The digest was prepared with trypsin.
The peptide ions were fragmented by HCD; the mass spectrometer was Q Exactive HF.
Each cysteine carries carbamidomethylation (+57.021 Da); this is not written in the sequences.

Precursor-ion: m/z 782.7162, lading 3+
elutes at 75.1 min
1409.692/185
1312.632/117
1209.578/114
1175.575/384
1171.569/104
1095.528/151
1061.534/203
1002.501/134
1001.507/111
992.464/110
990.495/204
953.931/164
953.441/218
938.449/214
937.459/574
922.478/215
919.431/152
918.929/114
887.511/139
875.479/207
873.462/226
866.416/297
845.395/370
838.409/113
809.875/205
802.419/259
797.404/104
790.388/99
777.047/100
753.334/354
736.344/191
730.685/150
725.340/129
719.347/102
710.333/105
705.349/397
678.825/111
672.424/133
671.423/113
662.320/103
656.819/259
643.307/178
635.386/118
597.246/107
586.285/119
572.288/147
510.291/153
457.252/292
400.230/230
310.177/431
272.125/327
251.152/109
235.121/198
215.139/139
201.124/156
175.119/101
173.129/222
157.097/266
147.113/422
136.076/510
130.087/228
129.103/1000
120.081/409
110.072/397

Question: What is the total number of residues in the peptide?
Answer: It has 21 residues.

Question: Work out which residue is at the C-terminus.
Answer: K (lysine).

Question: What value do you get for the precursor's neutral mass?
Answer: 2345.127 Da, the result of (m/z minus 1.00728) times 3.

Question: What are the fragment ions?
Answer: 147.113 = y1; 310.177 = y2; 510.291 = y4; 875.479 = y7; 990.495 = y8; 1061.534 = y9; 1175.575 = y10; 1312.632 = y11; 656.819 = y11++; 1409.692 = y12; 705.349 = y12++; 797.404 = y14++; 922.478 = y16++; 1002.501 = y17++; 1095.528 = y19++; 730.685 = y19+++; 157.097 = b2; 272.125 = b3; 753.334 = b7; 866.416 = b8; 937.459 = b9; 1171.569 = b11; 586.285 = b11++; 643.307 = b12++; 678.825 = b13++; 736.344 = b14++; 809.875 = b15++; 845.395 = b16++; 918.929 = b17++; 130.087 = y1-NH3; 953.441 = b18-H2O++; 953.931 = b18-NH3++; 129.103 = a2; 725.340 = a7; 777.047 = parent-NH3+++; 173.129 = int(SL-CO); 201.124 = int(SL); 235.121 = int(PH); 251.152 = int(HL); 110.072 = imm(H); 120.081 = imm(F); 136.076 = imm(Y); 919.431 = b17++ isotope

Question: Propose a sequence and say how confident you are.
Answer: GVDACHLLAPHNADFAFSLYK
Assignment confidence: 0.99